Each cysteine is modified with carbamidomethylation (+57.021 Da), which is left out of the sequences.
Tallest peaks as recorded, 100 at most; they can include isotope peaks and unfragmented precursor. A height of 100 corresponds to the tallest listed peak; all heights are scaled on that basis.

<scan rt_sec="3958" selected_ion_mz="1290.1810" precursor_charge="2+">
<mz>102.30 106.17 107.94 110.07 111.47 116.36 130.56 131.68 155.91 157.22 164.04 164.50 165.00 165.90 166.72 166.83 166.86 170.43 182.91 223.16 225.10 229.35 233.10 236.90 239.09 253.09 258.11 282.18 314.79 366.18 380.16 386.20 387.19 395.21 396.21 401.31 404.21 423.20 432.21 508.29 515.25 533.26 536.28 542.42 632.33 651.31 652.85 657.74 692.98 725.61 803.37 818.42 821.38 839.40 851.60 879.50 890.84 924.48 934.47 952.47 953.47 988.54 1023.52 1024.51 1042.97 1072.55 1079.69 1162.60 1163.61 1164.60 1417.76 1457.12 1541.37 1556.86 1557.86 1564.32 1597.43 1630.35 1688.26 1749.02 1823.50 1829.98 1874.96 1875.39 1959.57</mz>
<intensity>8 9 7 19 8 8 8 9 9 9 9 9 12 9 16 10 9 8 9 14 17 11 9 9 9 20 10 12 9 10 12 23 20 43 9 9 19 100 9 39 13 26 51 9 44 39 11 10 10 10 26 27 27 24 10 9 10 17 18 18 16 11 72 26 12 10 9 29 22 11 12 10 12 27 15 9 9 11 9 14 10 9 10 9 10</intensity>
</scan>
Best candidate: AVDHIN[Deamidated]STIAPALISSGLSVVEQEK (prob. 0.99)
Modified residues: deamidation on N6
Chemical formula: C112H187N29O40
Precursor error: -0.6 ppm
Cleavages seen: 13 of 24
From protein: Gamma-enolase (ENO2, P09104)
Protein positions: 65-89
Peaks accounted for:
* 404.21 = y3
* 533.26 = y4
* 632.33 = y5
* 818.42 = y7
* 988.54 = y9
* 1162.60 = y11
* 1556.86 = y15
* 423.20 = b4
* 536.28 = b5
* 651.31 = b6
* 839.40 = b8
* 952.47 = b9
* 1023.52 = b10
* 652.85 = b13²⁺
* 1417.76 = b14
* 386.20 = y3-H2O
* 387.19 = y3-NH3
* 515.25 = y4-H2O
* 821.38 = b8-H2O
* 934.47 = b9-H2O
* 395.21 = a4
* 508.29 = a5
* 924.48 = a9
* 225.10 = internal DH-CO
* 253.09 = internal DH
* 258.11 = internal EQ
* 282.18 = internal IAP
* 366.18 = internal DHI
* 110.07 = imm. H
* 953.47 = b9 iso1
* 1024.51 = b10 iso1
* 1163.61 = y11 iso1
* 1164.60 = y11 iso2
* 1557.86 = y15 iso1

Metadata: The biological source of the sample is Homo sapiens. Conditions of this sample: clinical group: histologically normal; time: adult; material: retina; extract: SDS-PAGE gel protein fractionation; method: gel fractionation, LTQ Orbitrap Velos; fraction: 16. The enzyme used for digestion was trypsin. The method of fragmentation was HCD.